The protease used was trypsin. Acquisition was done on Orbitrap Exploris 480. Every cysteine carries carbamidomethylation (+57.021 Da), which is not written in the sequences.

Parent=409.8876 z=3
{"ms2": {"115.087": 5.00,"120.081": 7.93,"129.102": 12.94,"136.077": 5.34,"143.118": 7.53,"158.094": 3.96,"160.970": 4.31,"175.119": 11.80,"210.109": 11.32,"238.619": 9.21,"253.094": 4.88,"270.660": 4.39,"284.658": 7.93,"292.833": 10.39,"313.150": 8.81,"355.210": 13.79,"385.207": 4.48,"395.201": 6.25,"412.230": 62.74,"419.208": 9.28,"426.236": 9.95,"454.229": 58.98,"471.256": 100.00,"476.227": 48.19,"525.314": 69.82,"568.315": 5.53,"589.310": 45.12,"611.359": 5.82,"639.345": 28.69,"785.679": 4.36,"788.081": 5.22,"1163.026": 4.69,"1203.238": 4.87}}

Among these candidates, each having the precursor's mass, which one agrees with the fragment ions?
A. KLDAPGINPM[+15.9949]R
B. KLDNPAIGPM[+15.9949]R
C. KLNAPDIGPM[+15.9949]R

B, i.e. KLDNPAIGPM[+15.9949]R. Compare the matched b and y ions: 3 for A, 10 for B and 7 for C.

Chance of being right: 0.99
Identified fragments: [(158.094, "y1-17"), (175.119, "y1"), (210.109, "y3^2"), (238.619, "y4^2"), (284.658, "b5^2"), (355.210, "y3-64"), (412.230, "y4-64"), (419.208, "y3"), (454.229, "b4-17"), (471.256, "b4"), (476.227, "y4"), (525.314, "y5-64"), (568.315, "b5"), (589.310, "y5"), (639.345, "b6")]